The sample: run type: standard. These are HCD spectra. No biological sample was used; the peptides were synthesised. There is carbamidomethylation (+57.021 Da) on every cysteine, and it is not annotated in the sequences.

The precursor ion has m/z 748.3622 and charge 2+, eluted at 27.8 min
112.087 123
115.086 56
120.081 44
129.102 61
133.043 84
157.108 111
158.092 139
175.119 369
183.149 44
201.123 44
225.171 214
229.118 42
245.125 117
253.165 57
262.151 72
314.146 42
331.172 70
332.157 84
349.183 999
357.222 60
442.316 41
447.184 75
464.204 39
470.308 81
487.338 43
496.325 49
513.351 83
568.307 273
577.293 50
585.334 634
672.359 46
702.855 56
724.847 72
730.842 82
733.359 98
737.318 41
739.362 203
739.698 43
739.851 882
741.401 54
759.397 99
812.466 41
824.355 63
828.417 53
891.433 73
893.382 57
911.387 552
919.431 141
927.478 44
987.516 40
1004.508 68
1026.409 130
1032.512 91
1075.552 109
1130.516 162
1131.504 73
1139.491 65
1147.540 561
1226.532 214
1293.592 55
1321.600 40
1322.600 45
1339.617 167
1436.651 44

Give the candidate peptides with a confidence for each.
RLSLDSSCLDSSR - 99%

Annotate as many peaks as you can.
Imm-R-NH3 112.087; Imm-C(cam) 133.043; y1-H2O 157.108; y1-NH3 158.092; y1 175.119; internal LS 201.123; internal LD 229.118; y2-NH3 245.125; b2-NH3 253.165; y2 262.151; y3-H2O 331.172; y3-NH3 332.157; y3 349.183; b3 357.222; a4 442.316; y4-NH3 447.184; y4 464.204; b4 470.308; b5-NH3 568.307; y5 577.293; b5 585.334; b6 672.359; y6 737.318; precursor-H2O^2 739.362; precursor-NH3^2 739.851; b7 759.397; y7 824.355; a8 891.433; y8-H2O 893.382; y8 911.387; b8 919.431; y9 1026.409; b9 1032.512; b10-NH3 1130.516; y10 1139.491; b10 1147.540; y11 1226.532; b12 1321.600; y12-NH3 1322.600; y12 1339.617

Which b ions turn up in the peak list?
b3, b4, b5, b6, b7, b8, b9, b10 and b12.

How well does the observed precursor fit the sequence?
The expected m/z is 748.3621, making the error +0.1 ppm.

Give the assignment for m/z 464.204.
Identity of m/z 464.204: y4 - the last 4 residues (DSSR), charge 1+.

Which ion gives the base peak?
m/z 349.183 is y3: the last 3 residues (SSR), charge 1+.